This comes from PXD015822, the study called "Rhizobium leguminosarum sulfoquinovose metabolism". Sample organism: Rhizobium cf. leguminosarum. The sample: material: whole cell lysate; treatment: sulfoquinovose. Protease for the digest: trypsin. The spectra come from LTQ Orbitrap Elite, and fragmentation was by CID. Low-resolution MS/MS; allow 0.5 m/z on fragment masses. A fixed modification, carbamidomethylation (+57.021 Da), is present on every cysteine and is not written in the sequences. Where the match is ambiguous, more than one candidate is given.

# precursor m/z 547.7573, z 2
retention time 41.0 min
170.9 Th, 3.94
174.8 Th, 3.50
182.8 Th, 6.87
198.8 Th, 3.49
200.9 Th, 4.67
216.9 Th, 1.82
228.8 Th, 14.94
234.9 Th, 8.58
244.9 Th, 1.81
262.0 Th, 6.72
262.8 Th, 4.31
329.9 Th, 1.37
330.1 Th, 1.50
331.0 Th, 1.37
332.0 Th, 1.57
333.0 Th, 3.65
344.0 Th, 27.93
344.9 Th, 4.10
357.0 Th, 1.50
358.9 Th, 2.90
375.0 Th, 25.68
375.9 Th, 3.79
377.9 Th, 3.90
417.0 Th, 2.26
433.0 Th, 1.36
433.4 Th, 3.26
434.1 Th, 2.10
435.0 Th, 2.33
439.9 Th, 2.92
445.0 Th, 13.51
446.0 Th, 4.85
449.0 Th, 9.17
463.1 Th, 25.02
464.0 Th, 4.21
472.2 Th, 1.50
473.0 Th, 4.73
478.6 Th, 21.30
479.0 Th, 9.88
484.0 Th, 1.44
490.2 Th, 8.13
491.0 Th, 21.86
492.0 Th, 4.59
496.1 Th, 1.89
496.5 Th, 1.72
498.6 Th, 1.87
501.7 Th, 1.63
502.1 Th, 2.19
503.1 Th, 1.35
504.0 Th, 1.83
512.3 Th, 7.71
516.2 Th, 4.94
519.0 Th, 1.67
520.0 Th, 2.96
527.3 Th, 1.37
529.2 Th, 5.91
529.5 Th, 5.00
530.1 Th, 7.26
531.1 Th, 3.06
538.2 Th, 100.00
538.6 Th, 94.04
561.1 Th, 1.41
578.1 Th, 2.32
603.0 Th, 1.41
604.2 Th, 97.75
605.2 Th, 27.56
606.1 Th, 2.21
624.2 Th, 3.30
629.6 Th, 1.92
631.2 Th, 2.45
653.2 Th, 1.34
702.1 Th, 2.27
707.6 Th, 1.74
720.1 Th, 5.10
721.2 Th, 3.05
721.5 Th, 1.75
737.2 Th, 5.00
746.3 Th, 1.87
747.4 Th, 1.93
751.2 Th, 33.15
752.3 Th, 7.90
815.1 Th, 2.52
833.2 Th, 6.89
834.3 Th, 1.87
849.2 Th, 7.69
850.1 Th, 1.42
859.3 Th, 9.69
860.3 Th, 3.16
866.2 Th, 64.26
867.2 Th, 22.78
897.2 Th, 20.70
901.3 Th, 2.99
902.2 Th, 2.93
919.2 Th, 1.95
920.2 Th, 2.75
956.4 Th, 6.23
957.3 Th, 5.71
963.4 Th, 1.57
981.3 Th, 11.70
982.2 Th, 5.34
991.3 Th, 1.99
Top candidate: LDDFGGDISR
Confidence: 99%
PTMs: none | Theoretical neutral mass: 1093.5040 Da | Mass error: -3.6 ppm | Matched intensity: 56% | Cleavages seen: 8 of 9 | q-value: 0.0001 | Precursor neutral mass: 1093.500 Da
Assigned peaks:
200.9	a2
228.8	b2
262.0	y2
344.0	b3
375.0	y3
375.9	y3 isotope
463.1	a4
490.2	y4
491.0	b4
492.0	b4 isotope
529.2	y5-H2O
538.6	precursor-H2O 2+
604.2	y6
702.1	b7-H2O
720.1	b7
721.2	b7 isotope
751.2	y7
752.3	y7 isotope
815.1	b8-H2O
833.2	b8
834.3	b8 isotope
849.2	y8-NH3
850.1	y8-NH3 isotope
866.2	y8
867.2	y8 isotope
920.2	b9
981.3	y9
982.2	y9 isotope